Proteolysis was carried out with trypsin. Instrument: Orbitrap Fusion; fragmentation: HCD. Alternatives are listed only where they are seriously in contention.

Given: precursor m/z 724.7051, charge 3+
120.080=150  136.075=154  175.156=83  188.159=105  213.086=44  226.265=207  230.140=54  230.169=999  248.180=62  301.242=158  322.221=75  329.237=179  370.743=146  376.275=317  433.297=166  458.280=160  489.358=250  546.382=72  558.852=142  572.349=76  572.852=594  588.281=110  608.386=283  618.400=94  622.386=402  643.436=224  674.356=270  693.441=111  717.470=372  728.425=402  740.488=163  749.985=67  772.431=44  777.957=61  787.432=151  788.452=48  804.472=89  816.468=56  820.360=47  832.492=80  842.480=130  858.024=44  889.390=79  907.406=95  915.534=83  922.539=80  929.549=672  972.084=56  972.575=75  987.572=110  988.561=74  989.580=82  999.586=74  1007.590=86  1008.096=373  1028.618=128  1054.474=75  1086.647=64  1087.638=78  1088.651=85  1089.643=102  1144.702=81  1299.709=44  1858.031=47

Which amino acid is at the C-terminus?
That is lysine (K).

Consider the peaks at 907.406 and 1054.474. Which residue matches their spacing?
The interval measures 147.068 and matches phenylalanine (F), residue mass 147.068.

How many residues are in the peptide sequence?
The peptide has 15 residues.

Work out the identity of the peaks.
* 230.169 = cleaved tag
* 376.275 = y1
* 643.436 = y4
* 433.297 = y2
* 740.488 = y5
* 136.075 = imm Y
* 120.080 = imm F
* 370.743 = y5^2
* 588.281 = b3
* 907.406 = b6
* 889.390 = b6-H2O
* 1054.474 = b7
* 322.221 = y4^2
* 546.382 = y3

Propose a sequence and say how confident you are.
(+229.16)-QDDMTSFYNTPPLGK(+229.16) 0.99